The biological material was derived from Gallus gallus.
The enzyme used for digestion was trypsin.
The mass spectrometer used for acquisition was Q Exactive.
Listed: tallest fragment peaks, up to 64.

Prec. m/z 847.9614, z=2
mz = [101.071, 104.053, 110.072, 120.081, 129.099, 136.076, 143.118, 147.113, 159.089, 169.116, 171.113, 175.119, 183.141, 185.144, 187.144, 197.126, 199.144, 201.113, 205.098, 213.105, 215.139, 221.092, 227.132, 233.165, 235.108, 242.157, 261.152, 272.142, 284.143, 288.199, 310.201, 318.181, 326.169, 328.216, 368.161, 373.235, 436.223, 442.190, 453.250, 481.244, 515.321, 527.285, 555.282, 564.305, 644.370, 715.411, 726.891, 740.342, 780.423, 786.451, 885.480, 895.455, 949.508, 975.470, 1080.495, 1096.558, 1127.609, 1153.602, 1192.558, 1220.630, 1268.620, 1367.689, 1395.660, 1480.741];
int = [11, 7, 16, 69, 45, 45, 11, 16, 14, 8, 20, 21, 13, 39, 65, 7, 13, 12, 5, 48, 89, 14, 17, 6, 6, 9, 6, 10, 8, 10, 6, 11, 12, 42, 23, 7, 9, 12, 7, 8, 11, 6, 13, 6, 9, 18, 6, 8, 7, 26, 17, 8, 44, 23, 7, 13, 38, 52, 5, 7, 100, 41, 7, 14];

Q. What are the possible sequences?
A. TLLVDGFYAAEQVLR
Posterior probability: 0.99

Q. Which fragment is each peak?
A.
ion	m/z
y1+	175.119
y2+	288.199
y4+	515.321
y5+	644.370
y6+	715.411
y7+	786.451
y8+	949.508
y9+	1096.558
y10+	1153.602
y11+	1268.620
y12+	1367.689
b2+	215.139
b2-H2O+	197.126
a2+	187.144
int(GF)	205.098
int(YA)	235.108
int(GFY)	368.161
imm. Q	101.071
imm. F	120.081
imm. Y	136.076

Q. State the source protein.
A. Trimethyllysine dioxygenase, mitochondrial (TMLHE, Q5F4B3), residues 266 to 280.